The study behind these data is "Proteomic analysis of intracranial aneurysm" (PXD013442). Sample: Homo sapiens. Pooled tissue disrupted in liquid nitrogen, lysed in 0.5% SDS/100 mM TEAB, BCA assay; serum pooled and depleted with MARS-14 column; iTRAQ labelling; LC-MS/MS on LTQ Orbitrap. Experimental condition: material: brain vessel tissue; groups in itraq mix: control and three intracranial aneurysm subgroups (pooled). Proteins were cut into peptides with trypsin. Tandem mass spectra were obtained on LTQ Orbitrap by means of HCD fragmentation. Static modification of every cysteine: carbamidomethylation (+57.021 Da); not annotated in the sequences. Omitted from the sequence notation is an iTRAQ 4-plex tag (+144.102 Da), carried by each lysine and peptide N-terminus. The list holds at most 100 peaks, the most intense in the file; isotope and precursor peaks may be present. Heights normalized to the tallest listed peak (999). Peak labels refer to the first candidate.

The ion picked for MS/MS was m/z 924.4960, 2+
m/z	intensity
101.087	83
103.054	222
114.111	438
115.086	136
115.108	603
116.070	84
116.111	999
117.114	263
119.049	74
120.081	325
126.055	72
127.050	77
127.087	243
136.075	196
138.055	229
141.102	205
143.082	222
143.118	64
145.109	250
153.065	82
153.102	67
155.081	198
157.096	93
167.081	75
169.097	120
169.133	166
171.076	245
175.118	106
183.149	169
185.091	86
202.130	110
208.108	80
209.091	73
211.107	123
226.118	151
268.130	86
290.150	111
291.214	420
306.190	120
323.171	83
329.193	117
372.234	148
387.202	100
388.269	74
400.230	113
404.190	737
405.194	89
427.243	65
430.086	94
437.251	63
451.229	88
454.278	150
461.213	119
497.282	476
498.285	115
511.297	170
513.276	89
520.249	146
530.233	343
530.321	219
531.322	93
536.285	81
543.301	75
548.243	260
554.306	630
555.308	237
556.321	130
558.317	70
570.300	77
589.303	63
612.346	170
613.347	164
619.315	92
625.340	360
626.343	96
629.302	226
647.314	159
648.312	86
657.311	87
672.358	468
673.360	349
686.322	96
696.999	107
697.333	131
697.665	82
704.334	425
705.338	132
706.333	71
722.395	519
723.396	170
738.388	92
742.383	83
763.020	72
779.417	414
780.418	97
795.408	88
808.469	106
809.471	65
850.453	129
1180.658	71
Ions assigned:
- y1, 291.214
- y2, 454.278
- y3, 511.297
- y4, 612.346
- y6, 808.469
- b2, 372.234
- b3, 558.317
- b4, 672.358
- y2-NH3, 437.251
- a3, 530.321
- Y immonium, 136.075
- tag ion, 145.109
- reporter ion, 114.111
- reporter ion, 115.108
- reporter ion, 116.111
- reporter ion, 117.114
- a3 13C, 531.322
- b4 13C, 673.360
- y6 13C, 809.471
Call: LNWNPSPSPVTGYK
Posterior probability: 90%
Chemical formula: C80[13C]6H130N20[15N]2O23; Intensity explained: 29%; Source protein: Collagen alpha-1(XII) chain (COL12A1, Q99715); Location: 352-365; Protein's organism: Homo sapiens